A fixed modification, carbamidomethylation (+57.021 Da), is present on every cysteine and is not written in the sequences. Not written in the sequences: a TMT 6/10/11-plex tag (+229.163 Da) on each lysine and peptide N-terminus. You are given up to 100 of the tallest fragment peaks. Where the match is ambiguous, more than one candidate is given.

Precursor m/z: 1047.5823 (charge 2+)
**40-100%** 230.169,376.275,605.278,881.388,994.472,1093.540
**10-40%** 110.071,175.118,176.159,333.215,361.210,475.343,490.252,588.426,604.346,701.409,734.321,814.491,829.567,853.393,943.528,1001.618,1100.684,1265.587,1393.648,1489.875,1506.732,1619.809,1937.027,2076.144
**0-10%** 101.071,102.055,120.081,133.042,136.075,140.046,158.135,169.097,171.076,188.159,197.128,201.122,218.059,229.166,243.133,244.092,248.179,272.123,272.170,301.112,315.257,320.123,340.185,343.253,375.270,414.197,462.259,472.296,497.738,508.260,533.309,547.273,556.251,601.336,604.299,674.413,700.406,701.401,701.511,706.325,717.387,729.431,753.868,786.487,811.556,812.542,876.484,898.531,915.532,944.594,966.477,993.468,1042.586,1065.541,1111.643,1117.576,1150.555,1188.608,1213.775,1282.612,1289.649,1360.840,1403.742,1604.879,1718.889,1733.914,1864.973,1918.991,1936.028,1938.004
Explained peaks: 101.071 is immonium Q, 102.055 is immonium E, 120.081 is immonium F, 230.169 is tag ion, 244.092 is DQ internal, 272.123 is VGD internal, 301.112 is GDQ internal, 333.215 is a1+, 361.210 is b1+, 376.275 is y1+, 414.197 is GDQL internal, 462.259 is a2+, 475.343 is y2+, 490.252 is b2+, 588.426 is y3+, 605.278 is b3+, 701.511 is y4+, 706.325 is a4+, 734.321 is b4+, 812.542 is y5-NH3+, 829.567 is y5+, 853.393 is a5+, 881.388 is b5+, 944.594 is y6+, 966.477 is a6+, 994.472 is b6+, 1001.618 is y7+, 1065.541 is a7+, 1093.540 is b7+, 1100.684 is y8+, 1150.555 is b8+, 1213.775 is y9+, 1265.587 is b9+, 1360.840 is y10+, 1393.648 is b10+, 1489.875 is y11+, 1506.732 is b11+, 1619.809 is b12+, 1718.889 is b13+
Leading candidate: MEDEFLVGDQLLVK
Conf.: 99%
Elemental formula: C89[13C]8H158N18[15N]2O28S
Calculated monoisotopic mass: 2093.1484 Da
Mass error: +0.8 ppm
Backbone bonds with an ion: 13 of 13
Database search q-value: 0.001
Neutral mass: 2093.150 Da
Residues whose order the peaks leave open: none

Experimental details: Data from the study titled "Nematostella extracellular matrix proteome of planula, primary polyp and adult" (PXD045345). The sample was prepared from Nematostella vectensis. Protease: trypsin. The instrument used was Q Exactive.